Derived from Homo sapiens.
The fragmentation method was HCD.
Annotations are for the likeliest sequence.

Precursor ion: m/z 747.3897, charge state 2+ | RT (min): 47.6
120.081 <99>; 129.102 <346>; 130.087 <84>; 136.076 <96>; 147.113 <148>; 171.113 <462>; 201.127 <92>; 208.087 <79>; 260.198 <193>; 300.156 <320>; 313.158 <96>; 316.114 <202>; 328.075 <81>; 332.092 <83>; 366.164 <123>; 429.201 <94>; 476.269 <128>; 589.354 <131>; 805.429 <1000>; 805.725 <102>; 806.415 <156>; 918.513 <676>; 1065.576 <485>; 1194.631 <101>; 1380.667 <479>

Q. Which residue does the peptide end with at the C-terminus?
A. K, that is, lysine.

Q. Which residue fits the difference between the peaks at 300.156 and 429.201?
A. The residue mass of glutamate (E) is 129.043, which matches the gap of 129.045.

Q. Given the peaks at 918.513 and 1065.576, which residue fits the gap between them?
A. That is a gap of 147.063, so it matches phenylalanine (F) (residue mass 147.068).

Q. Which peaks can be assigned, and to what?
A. 120.08 -> Imm-F, 129.10 -> y1-H2O, 130.09 -> y1-NH3, 147.11 -> y1, 171.11 -> b2, 260.20 -> y2, 300.16 -> b3, 316.11 -> int. GEE, 429.20 -> b4, 476.27 -> y4, 589.35 -> y5, 805.43 -> y7, 918.51 -> y8, 1065.58 -> y9, 1194.63 -> y10, 1380.67 -> y12

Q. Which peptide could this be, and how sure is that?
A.
1. IGEEFLTDLSQ[+0.9840]LK | 0.99